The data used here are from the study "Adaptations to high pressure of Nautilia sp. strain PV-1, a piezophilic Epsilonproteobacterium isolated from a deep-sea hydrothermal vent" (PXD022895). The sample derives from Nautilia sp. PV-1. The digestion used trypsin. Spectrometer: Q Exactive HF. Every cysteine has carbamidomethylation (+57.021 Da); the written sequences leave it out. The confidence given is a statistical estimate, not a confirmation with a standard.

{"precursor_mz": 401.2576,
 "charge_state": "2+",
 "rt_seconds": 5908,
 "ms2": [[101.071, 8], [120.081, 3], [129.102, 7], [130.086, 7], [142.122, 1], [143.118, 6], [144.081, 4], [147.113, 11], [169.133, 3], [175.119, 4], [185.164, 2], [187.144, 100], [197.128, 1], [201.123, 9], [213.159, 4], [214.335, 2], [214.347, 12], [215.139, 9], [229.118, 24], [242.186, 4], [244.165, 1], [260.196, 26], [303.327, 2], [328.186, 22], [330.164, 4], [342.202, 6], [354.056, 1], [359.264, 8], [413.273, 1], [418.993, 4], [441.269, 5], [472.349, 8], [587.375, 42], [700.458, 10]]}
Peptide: TLDLVLK - very high, 99%
Formula: C37H68N8O11; Monoisotopic mass: 800.5008 Da; Explained intensity: 85%; Stretches of unproven order: none
Fragment annotation: 147.113 -> y1 +K, 260.196 -> y2 +L, 359.264 -> y3 +V, 472.349 -> y4 +L, 587.375 -> y5 +D, 700.458 -> y6 +L, 215.139 -> b2 +TL, 330.164 -> b3 +D, 129.102 -> y1-H2O, 130.086 -> y1-NH3, 242.186 -> y2-H2O, 197.128 -> b2-H2O, 187.144 -> a2, 185.164 -> int LV-CO, 201.123 -> int LD-CO, 213.159 -> int LV, 229.118 -> int LD, 328.186 -> int DLV, 342.202 -> int LDL, 441.269 -> int LDLV